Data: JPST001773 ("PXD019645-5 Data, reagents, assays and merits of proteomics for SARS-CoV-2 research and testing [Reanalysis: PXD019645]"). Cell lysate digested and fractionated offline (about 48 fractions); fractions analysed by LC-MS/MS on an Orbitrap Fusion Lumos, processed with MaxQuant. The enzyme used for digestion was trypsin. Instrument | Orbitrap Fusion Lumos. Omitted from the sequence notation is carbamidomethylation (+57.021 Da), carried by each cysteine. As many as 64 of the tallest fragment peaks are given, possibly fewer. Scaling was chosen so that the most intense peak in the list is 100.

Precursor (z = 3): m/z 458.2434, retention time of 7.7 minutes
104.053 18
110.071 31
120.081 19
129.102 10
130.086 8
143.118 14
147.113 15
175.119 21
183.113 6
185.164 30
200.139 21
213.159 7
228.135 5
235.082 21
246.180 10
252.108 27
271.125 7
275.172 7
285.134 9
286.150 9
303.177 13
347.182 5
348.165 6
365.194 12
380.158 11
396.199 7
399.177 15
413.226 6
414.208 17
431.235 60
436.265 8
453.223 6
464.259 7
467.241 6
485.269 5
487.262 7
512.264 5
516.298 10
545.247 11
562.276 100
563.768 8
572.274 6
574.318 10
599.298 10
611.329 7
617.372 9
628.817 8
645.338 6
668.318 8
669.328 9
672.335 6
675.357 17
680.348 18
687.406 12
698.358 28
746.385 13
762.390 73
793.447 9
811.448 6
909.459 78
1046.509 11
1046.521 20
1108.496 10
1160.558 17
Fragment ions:
175.119,y1 +R
303.177,y2 +Q
431.235,y3 +Q
562.276,y4 +M
675.357,y5 +I
762.390,y6 +S
909.459,y7 +F
1046.521,y8 +H
1160.558,y9 +N
213.159,b2 +VL
464.259,b4 +NH
611.329,b5 +F
698.358,b6 +S
811.448,b7 +I
286.150,y2-NH3
413.226,y3-H2O
414.208,y3-NH3
545.247,y4-NH3
572.274,y9-NH3++
628.817,y10-NH3++
680.348,b6-H2O
185.164,a2
436.265,a4
200.139,int. LN-CO
228.135,int. LN
252.108,int. NH
285.134,int. HF
365.194,int. LNH
399.177,int. NHF
512.264,int. LNHF
104.053,Imm-M
110.071,Imm-H
120.081,Imm-F
Suggested sequence: VLNHFSIMQQR
How sure: 99%
Modified residues: none
Elemental formula: C60H97N19O16S
Intensity explained: 72%
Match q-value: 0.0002
Residues the ladder does not order: V1-L2